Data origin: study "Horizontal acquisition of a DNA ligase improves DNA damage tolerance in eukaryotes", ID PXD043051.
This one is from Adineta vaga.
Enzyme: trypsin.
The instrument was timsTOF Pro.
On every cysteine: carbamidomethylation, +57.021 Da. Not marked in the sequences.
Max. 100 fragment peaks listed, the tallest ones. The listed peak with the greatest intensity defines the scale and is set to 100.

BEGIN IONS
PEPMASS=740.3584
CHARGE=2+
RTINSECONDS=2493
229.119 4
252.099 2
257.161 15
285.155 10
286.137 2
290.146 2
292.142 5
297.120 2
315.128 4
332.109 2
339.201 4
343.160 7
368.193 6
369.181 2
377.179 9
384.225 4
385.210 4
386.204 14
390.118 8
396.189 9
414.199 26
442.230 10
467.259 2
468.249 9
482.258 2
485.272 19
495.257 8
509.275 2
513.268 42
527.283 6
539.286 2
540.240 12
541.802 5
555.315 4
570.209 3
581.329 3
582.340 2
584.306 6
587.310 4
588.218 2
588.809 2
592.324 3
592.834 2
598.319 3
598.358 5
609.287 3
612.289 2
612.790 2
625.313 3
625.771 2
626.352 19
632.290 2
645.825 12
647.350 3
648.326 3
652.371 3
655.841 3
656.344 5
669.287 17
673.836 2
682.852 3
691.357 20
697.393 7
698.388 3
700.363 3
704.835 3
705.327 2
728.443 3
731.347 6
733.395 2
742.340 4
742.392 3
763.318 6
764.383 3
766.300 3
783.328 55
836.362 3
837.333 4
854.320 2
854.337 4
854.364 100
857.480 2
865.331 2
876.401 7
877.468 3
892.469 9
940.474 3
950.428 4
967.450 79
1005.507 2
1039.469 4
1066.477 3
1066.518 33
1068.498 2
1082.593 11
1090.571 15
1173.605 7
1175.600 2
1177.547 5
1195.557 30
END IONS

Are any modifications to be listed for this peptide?
No modifications to list.

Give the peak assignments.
{"y2": 290.146, "y3": 377.179, "y4": 540.240, "y5": 669.287, "y6": 783.328, "y7": 854.364, "y8": 967.450, "y9": 1066.518, "y10": 1195.557, "y13 2+": 704.835, "b4": 285.155, "b5": 414.199, "b6": 513.268, "b7": 626.352, "b8": 697.393, "b10": 940.474, "y6-NH3": 766.300, "y7-H2O": 836.362, "y7-NH3": 837.333, "y8-NH3": 950.428, "y10-H2O": 1177.547, "b5-H2O": 396.189, "b6-H2O": 495.257, "a4": 257.161, "a5": 386.204, "a6": 485.272, "a7": 598.358, "p-H2O 2+": 731.347, "VE internal": 229.119, "ANE-H2O internal": 297.120, "ANE internal": 315.128, "GGVE internal": 343.160, "GVEV internal": 385.210}

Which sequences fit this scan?
AGGVEVIANEYSDR
Est. probability: 0.99
Other possibilities: none close

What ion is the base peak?
That peak, m/z 854.364, is y7: the last 7 residues (ANEYSDR), charge 1+.

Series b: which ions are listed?
b4, b5, b6, b7, b8 and b10.

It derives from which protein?
Uncharacterized protein (EDS130_LOCUS3337, A0A813QQ19, Adineta ricciae), residues 20 to 33; it is shared, with other genes numbering 2.